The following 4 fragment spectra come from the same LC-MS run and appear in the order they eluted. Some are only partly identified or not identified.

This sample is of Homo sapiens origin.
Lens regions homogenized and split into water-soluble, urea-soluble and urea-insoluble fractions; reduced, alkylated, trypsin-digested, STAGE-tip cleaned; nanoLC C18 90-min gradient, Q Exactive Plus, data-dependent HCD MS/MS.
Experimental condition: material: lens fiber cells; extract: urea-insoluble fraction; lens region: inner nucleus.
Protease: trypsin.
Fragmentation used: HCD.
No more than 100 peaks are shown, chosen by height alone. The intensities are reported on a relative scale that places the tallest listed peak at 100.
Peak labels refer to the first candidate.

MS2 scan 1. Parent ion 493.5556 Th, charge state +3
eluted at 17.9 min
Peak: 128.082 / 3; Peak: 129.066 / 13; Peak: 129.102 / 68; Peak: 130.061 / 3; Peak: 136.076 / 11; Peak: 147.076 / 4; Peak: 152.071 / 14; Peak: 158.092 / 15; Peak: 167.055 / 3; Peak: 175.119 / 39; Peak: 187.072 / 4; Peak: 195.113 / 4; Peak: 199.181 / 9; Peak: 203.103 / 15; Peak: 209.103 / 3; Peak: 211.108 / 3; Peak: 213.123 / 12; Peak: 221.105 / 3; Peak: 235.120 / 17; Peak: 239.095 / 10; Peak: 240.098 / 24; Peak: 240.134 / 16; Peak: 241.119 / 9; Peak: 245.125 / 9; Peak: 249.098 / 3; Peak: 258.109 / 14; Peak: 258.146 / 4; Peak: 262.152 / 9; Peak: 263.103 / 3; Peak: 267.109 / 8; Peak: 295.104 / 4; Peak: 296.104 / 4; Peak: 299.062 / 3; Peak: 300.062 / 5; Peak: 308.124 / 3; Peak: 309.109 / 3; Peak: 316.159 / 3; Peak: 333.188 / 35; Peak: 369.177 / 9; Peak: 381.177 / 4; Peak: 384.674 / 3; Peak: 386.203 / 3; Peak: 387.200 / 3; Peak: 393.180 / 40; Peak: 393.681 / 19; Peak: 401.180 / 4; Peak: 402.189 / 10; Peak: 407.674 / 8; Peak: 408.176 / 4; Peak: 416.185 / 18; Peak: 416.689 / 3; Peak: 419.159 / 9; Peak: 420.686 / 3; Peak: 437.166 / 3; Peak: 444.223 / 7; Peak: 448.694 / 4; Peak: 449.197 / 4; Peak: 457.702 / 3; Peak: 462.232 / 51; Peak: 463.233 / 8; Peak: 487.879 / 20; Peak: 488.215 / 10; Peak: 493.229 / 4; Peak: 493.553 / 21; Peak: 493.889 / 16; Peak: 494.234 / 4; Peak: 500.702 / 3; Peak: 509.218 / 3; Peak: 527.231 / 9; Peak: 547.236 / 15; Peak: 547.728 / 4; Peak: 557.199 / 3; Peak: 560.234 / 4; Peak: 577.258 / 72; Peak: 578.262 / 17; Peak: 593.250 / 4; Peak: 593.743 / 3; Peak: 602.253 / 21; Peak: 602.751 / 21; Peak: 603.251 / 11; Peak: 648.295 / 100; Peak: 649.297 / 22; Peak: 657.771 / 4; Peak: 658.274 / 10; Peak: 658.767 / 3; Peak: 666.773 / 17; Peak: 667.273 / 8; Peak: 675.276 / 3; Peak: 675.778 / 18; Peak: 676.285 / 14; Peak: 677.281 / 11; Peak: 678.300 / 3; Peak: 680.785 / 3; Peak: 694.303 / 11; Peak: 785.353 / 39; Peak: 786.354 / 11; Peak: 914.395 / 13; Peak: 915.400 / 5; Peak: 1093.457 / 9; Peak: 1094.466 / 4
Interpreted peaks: nothing assigned
Best hit: none found
Measured neutral mass: 1477.645 Da

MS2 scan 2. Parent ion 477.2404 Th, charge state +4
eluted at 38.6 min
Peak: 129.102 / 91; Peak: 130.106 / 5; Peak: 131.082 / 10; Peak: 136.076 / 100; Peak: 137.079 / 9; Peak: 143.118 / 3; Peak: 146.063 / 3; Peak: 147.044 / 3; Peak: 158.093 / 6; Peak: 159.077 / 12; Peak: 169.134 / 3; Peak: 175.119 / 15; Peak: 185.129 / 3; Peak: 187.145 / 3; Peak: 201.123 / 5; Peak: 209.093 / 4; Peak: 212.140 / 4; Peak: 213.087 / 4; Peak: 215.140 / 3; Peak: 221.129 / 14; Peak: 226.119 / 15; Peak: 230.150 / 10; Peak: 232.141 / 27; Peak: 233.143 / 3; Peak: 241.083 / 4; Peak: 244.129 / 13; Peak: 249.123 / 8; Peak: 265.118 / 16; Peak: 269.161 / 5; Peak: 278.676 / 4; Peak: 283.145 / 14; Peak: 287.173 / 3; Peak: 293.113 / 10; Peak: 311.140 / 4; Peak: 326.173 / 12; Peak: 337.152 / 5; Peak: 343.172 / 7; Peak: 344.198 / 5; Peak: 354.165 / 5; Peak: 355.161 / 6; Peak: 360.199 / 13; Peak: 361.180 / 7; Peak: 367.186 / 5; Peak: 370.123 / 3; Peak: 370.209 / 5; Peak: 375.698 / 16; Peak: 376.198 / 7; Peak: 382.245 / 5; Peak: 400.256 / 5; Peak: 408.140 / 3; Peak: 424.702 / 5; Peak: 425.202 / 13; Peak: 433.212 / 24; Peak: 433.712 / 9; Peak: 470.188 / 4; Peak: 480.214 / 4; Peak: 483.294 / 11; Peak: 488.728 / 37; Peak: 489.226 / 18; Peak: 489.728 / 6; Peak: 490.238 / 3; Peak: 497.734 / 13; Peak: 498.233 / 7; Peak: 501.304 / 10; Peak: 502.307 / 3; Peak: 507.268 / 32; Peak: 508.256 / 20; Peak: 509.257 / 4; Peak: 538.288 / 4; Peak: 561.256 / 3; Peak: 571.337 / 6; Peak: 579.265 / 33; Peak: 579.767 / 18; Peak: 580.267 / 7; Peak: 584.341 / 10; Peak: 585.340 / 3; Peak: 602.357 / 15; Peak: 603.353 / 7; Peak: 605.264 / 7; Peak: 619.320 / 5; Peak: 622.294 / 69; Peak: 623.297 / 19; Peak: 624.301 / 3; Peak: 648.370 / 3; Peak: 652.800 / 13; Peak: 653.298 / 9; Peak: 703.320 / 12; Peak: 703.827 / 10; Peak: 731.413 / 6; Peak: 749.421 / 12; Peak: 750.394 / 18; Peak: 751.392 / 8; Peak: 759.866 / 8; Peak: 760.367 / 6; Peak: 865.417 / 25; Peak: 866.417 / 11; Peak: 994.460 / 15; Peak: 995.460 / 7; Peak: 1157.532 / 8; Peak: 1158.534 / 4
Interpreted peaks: 136.076 (immonium Y), 622.294 (y5), 488.728 (y8-H2O^2+), 579.265 (y9^2+), 507.268 (y4), 232.141 (y2), 865.417 (y7), 433.212 (y7^2+), 623.297 (y5 iso1), 750.394 (y6), 579.767 (y9^2+ iso1), 489.226 (y8-H2O^2+ iso1), 375.698 (y6^2+), 265.118 (internal YE-CO), 175.119 (y1), 602.357 (b6), 994.460 (y8), 283.145 (internal FY-CO), 221.129 (internal TF-CO), 652.800 (y10^2+), 244.129 (internal DK), 360.199 (y3), 497.734 (y8^2+), 703.320 (y11^2+), 159.077 (b2), 749.421 (b7), 483.294 (b5-H2O), 866.417 (y7 iso1), 501.304 (b5), 584.341 (b6-H2O), 230.150 (internal TK), 131.082 (a2), 293.113 (internal YE), 703.827 (y11^2+ iso1), 653.298 (y10^2+ iso1), 137.079 (immonium Y iso1), 433.712 (y7^2+ iso1), 751.392 (y6 iso1), 1157.532 (y9), 249.123 (internal TF), 759.866 (y12^2+), 605.264 (y5-NH3), 343.172 (y3-NH3), 498.233 (y8^2+ iso1), 995.460 (y8 iso1), 580.267 (y9^2+ iso2), 376.198 (y6^2+ iso1), 731.413 (b7-H2O), 158.093 (y1-NH3), 760.367 (y12^2+ iso1), 489.728 (y8-H2O^2+ iso2), 400.256 (internal GTKI), 269.161 (internal GTK-H2O), 367.186 (y6-NH3^2+), 424.702 (y7-NH3^2+), 370.209 (b4-H2O), 212.140 (internal TK-H2O), 1158.534 (y9 iso1), 311.140 (internal FY), 187.145 (internal IT-CO), 287.173 (internal GTK), 233.143 (y2 iso1), 585.340 (b6-H2O iso1), 408.140 (internal YED), 490.238 (y4-NH3), 624.301 (y5 iso2), 215.140 (internal IT), 502.307 (b5 iso1)
Best hit: TGTKITFYEDKN[Deamidated]FQGR (90%); else TGTKITFYEDKNFQ[Deamidated]GR (5%)
Positional isomers that this scan does not fully resolve.
Molecular formula: C85H128N22O28 | Mass error: +3.0 ppm | Species: Homo sapiens | Measured neutral mass: 1904.932 Da

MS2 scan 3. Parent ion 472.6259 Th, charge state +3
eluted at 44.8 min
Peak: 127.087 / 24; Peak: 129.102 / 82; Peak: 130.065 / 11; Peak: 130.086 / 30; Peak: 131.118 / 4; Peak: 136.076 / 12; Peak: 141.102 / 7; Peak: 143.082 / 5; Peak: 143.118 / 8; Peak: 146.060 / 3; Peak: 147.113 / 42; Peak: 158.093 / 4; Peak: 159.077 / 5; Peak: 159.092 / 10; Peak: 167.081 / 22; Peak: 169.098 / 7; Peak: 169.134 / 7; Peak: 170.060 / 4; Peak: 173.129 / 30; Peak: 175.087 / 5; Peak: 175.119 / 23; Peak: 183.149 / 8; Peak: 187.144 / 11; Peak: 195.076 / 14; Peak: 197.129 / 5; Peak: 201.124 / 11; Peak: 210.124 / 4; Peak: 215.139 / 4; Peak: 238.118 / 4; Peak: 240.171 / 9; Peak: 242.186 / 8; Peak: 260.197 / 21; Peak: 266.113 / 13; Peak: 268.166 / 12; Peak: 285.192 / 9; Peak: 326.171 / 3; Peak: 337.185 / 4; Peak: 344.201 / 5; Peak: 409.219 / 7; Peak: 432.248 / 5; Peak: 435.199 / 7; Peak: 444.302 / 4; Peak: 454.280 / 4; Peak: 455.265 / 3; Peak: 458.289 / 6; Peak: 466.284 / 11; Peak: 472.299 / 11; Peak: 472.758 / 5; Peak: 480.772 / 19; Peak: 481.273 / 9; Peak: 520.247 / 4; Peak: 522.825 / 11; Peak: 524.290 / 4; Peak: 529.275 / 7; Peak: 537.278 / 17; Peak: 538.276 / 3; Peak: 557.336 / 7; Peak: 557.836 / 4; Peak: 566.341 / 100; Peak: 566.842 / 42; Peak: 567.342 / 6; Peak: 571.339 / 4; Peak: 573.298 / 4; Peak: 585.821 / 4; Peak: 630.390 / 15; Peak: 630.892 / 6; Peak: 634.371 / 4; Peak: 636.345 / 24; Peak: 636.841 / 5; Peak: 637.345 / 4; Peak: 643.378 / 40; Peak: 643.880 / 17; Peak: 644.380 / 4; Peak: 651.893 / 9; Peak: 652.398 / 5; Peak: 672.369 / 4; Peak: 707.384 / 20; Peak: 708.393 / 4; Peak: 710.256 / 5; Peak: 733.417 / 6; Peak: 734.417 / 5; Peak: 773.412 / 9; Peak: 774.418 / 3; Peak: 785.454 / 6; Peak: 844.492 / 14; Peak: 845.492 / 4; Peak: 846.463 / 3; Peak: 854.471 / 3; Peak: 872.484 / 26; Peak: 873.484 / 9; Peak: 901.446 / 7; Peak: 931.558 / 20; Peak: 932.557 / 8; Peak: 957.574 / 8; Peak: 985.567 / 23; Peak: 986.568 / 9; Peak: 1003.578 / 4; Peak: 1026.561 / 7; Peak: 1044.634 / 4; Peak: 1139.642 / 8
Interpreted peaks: 566.341 (y10^2+), 129.102 (a1), 566.842 (y10^2+ iso1), 147.113 (y1), 130.086 (y1-NH3), 260.197 (y2), 931.558 (y8), 630.390 (y11^2+), 268.166 (b2-NH3), 466.284 (y8^2+), 522.825 (y9^2+), 285.192 (b2), 1139.642 (b10-NH3), 932.557 (y8 iso1), 242.186 (y2-H2O), 557.336 (y10-H2O^2+), 567.342 (y10^2+ iso2), 630.892 (y11^2+ iso1), 557.836 (y10-H2O^2+ iso1), 215.139 (y4-NH3^2+), 1044.634 (y9)
Best hit: [Carbamyl]-LKSISERLSVLK (45%); else LK[Carbamyl]SISERLSVLK (40%)
Positional isomers that this scan does not fully resolve.
Species: Homo sapiens | Measured neutral mass: 1414.856 Da

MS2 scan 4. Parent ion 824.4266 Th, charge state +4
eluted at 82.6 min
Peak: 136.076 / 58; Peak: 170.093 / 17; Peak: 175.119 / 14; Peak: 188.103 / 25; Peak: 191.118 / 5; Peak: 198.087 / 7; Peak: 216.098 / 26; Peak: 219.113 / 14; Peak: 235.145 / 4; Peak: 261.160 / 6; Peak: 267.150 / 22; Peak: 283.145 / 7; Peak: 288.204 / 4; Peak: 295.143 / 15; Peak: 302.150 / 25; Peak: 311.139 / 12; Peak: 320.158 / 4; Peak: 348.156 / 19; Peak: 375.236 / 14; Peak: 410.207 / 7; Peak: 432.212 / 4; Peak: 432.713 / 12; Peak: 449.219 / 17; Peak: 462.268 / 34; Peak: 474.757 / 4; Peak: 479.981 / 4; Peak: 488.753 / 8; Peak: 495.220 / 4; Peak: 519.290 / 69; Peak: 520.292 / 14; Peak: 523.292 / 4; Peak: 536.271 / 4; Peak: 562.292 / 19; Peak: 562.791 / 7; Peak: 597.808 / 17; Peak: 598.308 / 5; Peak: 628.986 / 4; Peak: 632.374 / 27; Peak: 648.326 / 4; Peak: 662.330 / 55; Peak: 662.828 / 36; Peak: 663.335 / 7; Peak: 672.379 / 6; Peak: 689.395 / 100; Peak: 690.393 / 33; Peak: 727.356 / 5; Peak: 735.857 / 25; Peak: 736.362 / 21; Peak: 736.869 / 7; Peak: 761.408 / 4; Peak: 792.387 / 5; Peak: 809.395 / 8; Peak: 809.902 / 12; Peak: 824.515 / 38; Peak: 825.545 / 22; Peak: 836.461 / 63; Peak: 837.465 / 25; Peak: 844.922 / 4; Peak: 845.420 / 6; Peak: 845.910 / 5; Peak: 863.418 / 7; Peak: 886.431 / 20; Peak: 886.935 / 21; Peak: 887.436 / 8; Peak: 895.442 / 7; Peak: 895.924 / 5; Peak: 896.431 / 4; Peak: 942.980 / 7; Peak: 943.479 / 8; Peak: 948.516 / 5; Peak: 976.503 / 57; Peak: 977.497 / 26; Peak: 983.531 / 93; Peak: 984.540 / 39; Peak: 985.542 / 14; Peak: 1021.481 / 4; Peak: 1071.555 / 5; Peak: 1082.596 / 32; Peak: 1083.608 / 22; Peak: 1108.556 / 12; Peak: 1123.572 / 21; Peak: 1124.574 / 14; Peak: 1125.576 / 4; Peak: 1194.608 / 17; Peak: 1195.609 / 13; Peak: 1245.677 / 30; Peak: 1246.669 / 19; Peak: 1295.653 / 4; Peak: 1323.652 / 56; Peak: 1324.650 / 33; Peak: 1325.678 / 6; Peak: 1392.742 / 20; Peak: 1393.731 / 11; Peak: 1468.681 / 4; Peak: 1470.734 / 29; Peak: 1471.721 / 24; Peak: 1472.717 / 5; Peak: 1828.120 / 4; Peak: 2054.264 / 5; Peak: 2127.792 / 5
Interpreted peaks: 689.395 (y7), 983.531 (y9), 519.290 (y5), 836.461 (y8), 136.076 (immonium Y), 976.503 (b8), 1323.652 (b11), 662.330 (b11^2+), 984.540 (y9 iso1), 662.828 (b11^2+ iso1), 462.268 (y4), 1324.650 (b11 iso1), 690.393 (y7 iso1), 1082.596 (y10), 1245.677 (y11), 1470.734 (b12), 632.374 (y6), 216.098 (b2), 735.857 (b12^2+), 837.465 (y8 iso1), 188.103 (a2), 267.150 (internal FF-CO), 1083.608 (y10 iso1), 886.935 (b15-H2O^2+ iso1), 1123.572 (b9), 736.362 (b12^2+ iso1), 886.431 (b15-H2O^2+), 1392.742 (y12), 562.292 (b9^2+), 348.156 (internal FAE), 1194.608 (b10), 597.808 (b10^2+), 295.143 (internal FF), 375.236 (y3), 219.113 (internal FA), 520.292 (y5 iso1), 1124.574 (b9 iso1), 175.119 (y1), 985.542 (y9 iso2), 1195.609 (b10 iso1), 809.902 (b13^2+ iso1), 311.139 (internal FY), 943.479 (b16-H2O^2+ iso1), 809.395 (b13^2+), 887.436 (b15-H2O^2+ iso2), 488.753 (b8^2+), 895.442 (b15^2+), 198.087 (b2-H2O), 663.335 (b11^2+ iso2), 562.791 (b9^2+ iso1), 736.869 (b12^2+ iso2), 863.418 (b7), 283.145 (internal FY-CO), 942.980 (b16-H2O^2+), 410.207 (internal FYV), 845.420 (b14^2+ iso1), 261.160 (internal IF), 598.308 (b10^2+ iso1), 191.118 (internal FA-CO), 727.356 (b12-NH3^2+), 792.387 (b6), 844.922 (b14^2+), 432.212 (b7^2+), 1125.576 (b9 iso2), 1295.653 (a11), 288.204 (y2), 523.292 (internal LFYV)
Best hit: [Carbamidomethyl]-SASFWRAIFAEFFATLFYVFFGLGSSLR (50%)
Measured neutral mass: 3293.677 Da